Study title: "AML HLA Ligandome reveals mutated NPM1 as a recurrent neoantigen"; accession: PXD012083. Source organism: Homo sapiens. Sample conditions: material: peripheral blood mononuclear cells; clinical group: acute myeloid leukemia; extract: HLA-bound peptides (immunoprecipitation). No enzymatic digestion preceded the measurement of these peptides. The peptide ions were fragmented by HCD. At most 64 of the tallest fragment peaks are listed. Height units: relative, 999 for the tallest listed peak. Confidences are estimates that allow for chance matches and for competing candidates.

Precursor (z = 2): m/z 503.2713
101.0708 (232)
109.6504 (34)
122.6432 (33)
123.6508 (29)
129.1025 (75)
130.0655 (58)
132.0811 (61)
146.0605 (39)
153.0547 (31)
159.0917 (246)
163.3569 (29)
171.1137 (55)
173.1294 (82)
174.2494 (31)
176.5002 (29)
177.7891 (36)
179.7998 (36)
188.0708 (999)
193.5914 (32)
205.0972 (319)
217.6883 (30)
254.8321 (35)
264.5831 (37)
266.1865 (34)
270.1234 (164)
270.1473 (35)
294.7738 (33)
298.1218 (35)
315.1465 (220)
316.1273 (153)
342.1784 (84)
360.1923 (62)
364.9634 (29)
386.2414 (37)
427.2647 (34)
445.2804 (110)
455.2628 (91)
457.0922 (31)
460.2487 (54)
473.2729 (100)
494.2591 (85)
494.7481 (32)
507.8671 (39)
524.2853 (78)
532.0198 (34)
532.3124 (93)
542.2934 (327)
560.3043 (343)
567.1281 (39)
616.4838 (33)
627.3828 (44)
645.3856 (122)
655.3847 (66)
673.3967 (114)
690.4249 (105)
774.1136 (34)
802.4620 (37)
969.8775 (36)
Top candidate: KGSSISIQW [0.99]
Calculated mass: 1004.5291 Da
Mass error: -1.0 ppm
Share of listed intensity explained: 46%
Bond coverage: 5 of 8
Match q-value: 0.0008
Stretches of unproven order: K1-S4
Labelled peaks:
imm(Q): 101.0708
imm(W): 159.0917
y1: 205.0972
y2-H2O: 315.1465
y2-NH3: 316.1273
b4-H2O: 342.1784
b4: 360.1923
a5: 445.2804
b5-H2O: 455.2628
b5: 473.2729
a6: 532.3124
b6-H2O: 542.2934
b6: 560.3043
b7-H2O: 655.3847
b7: 673.3967